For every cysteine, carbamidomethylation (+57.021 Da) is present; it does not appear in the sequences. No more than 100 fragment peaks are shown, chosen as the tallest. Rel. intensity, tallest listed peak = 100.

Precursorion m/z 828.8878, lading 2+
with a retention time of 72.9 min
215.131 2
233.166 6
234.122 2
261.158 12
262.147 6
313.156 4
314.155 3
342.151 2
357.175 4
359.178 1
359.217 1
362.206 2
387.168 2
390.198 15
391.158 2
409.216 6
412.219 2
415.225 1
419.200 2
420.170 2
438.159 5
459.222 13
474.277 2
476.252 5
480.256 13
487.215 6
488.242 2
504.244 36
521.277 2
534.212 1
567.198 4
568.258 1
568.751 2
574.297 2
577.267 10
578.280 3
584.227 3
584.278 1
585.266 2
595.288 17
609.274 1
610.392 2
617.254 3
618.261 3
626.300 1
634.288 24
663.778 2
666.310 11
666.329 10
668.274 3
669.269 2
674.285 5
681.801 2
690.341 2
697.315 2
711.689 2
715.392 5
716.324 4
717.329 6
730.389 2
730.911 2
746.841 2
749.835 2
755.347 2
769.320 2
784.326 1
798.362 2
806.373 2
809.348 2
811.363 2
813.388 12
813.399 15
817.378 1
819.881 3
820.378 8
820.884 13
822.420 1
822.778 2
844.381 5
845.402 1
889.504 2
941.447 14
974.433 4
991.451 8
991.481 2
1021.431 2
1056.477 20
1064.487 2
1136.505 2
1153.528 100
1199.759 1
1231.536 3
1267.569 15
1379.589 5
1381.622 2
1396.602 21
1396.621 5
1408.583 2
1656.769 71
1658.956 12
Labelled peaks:
m/z 262.147: y2
m/z 409.216: y3
m/z 480.256: y4
m/z 595.288: y5
m/z 666.329: y6
m/z 813.388: y7
m/z 941.447: y8
m/z 1056.477: y9
m/z 1153.528: y10
m/z 577.267: y10²⁺
m/z 1267.569: y11
m/z 634.288: y11²⁺
m/z 1396.621: y12
m/z 755.347: y13²⁺
m/z 261.158: b2
m/z 390.198: b3
m/z 504.244: b4
m/z 716.324: b6
m/z 844.381: b7
m/z 991.451: b8
m/z 1136.505: y10-NH3
m/z 568.258: y10-H2O²⁺
m/z 568.751: y10-NH3²⁺
m/z 1379.589: y12-NH3
m/z 746.841: y13-NH3²⁺
m/z 487.215: b4-NH3
m/z 584.278: b5-NH3
m/z 974.433: b8-NH3
m/z 1231.536: b11-NH3
m/z 233.166: a2
m/z 362.206: a3
m/z 476.252: a4
m/z 819.881: precursor-H2O²⁺
m/z 820.378: precursor-NH3²⁺
m/z 1656.769: precursor
m/z 357.175: internal-LEN
m/z 391.158: internal-DQF
m/z 820.884: precursor-NH3²⁺ iso1
Candidate: FLENPDQFADAFSR (99%)
PTMs: none | Molecular formula: C75H105N19O24 | Mass error: +1.8 ppm | Share of listed intensity explained: 71% | Backbone bonds with an ion: 12 of 13 | Taxon: Flavobacterium johnsoniae | Order taken from the database: S13-R14

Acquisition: The sample comes from Flavobacterium johnsoniae. The sample: medium: CYE medium. Proteolytic enzyme: trypsin. Data acquired on timsTOF Pro.